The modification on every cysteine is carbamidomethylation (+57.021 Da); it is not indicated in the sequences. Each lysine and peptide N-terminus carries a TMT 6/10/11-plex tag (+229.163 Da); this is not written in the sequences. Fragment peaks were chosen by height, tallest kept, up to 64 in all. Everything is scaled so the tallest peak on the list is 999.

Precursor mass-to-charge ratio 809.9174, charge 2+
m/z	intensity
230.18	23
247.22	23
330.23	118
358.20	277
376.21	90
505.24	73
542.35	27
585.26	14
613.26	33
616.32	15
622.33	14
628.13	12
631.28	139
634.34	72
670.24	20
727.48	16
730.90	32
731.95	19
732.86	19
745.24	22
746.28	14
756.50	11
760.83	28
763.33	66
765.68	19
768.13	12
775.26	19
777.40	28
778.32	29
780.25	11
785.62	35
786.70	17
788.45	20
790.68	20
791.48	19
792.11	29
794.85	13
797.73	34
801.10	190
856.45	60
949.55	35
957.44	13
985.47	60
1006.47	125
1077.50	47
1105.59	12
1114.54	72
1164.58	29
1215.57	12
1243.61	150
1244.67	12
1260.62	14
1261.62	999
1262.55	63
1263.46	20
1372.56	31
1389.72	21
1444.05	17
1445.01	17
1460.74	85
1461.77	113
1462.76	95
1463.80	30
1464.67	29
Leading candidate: QPSAGGEEEEK
Match probability: 99%
Modifications: only the fixed ones
Calculated monoisotopic mass: 1617.8252 Da
Error: -3.0 ppm
Explained intensity: 71%
Bonds covered: 9 of 10
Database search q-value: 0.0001
Stretches of unproven order: G6-E7
Annotation: a1 at 330.23, b1 at 358.20, y1 at 376.21, y2 at 505.24, b3 at 542.35, b4 at 613.26, y10^2+ at 631.28, y3 at 634.34, y4 at 763.33, p-H2O^2+ at 801.10, b7 at 856.45, y6 at 949.55, b8 at 985.47, y7 at 1006.47, y8 at 1077.50, b9 at 1114.54, y9 at 1164.58, b10 or y10-H2O at 1243.61, y10 at 1261.62, y10 iso1 at 1262.55

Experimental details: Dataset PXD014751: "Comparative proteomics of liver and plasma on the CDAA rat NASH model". Organism of origin: Rattus norvegicus. Experimental condition: strain: Han Wistar (RjHan:WI); time: 12 weeks on diet; diet: CDAA and CSAA animals mixed in one TMT plex. Digestion of the proteins employed trypsin. The fragmentation method was CID, and the measurements were made on Orbitrap Fusion Lumos. Fragment tolerance: 0.5 m/z.